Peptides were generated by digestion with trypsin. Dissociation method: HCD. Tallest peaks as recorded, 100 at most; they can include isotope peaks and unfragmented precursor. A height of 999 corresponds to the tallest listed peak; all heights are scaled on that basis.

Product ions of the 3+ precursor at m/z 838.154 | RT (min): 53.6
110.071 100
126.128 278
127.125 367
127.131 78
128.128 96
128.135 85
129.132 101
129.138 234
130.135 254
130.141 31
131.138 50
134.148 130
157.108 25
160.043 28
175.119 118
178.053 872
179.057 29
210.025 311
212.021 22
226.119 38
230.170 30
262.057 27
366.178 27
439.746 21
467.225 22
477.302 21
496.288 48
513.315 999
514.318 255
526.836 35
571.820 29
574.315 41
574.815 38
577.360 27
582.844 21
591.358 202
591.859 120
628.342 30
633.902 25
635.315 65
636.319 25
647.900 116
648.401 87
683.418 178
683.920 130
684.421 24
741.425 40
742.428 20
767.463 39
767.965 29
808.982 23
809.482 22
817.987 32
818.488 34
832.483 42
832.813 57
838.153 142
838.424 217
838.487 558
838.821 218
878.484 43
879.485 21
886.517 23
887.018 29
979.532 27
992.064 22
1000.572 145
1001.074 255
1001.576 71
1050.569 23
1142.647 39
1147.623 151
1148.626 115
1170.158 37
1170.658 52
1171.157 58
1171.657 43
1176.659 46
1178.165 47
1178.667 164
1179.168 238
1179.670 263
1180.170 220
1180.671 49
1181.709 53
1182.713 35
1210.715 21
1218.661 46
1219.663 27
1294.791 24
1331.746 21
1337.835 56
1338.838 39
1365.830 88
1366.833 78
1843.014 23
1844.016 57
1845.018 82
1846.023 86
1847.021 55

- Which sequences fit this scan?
  RHQK[+304.2071]VVEIAPATHLDPQLR (high)

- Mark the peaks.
  175.119 [y1]; 513.315 [y4]; 628.342 [y5]; 741.425 [y6]; 878.484 [y7]; 439.746 [y7++]; 979.532 [y8]; 1050.569 [y9]; 1147.623 [y10]; 574.315 [y10++]; 1218.661 [y11]; 1331.746 [y12]; 1178.667 [y18++]; 477.302 [b5++]; 526.836 [b6++]; 1181.709 [b7]; 591.358 [b7++]; 1294.791 [b8]; 647.900 [b8++]; 1365.830 [b9]; 683.418 [b9++]; 767.463 [b11++]; 817.987 [b12++]; 886.517 [b13++]; 1000.572 [b15++]; 157.108 [y1-H2O]; 496.288 [y4-NH3]; 1170.158 [y18-NH3++]; 582.844 [b7-NH3++]; 808.982 [b12-H2O++]; 992.064 [b15-NH3++]; 1337.835 [a9]; 832.483 [precursor-NH3+++]; 838.153 [precursor+++]; 226.119 [PQ internal]; 366.178 [HLD internal]; 467.225 [THLD internal]; 635.315 [PATHLD internal]; 110.071 [Imm-H]; 126.128 [reporter]; 127.125 [reporter]; 127.131 [reporter]; 128.128 [reporter]; 128.135 [reporter]; 129.132 [reporter]; 129.138 [reporter]; 130.135 [reporter]; 130.141 [reporter]; 131.138 [reporter]; 134.148 [reporter]; 514.318 [y4 iso1]; 574.815 [y10++ iso1]; 591.859 [b7++ iso1]; 636.319 [PATHLD internal iso1]; 648.401 [b8++ iso1]; 683.920 [b9++ iso1]; 684.421 [b9++ iso2]; 742.428 [y6 iso1]; 767.965 [b11++ iso1]; 809.482 [b12-H2O++ iso1]; 818.488 [b12++ iso1]; 832.813 [precursor-NH3+++ iso1]; 879.485 [y7 iso1]; 887.018 [b13++ iso1]; 1001.074 [b15++ iso1]; 1001.576 [b15++ iso2]; 1148.626 [y10 iso1]; 1170.658 [y18-NH3++ iso1]; 1171.157 [y18-NH3++ iso2]; 1171.657 [y18-NH3++ iso3]; 1179.168 [y18++ iso1]; 1179.670 [y18++ iso2]; 1180.170 [y18++ iso3]; 1182.713 [b7 iso1]; 1219.663 [y11 iso1]; 1338.838 [a9 iso1]; 1366.833 [b9 iso1]

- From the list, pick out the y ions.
  y1, y4, y5, y6, y7, y8, y9, y10, y11, y12 and y18.

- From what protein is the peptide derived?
  Pyruvate carboxylase, mitochondrial (Pc, Q05920, Mus musculus), residues 270 to 288; the same sequence is also encoded elsewhere (other genes: 1).

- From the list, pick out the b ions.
  b5, b6, b7, b8, b9, b11, b12, b13 and b15.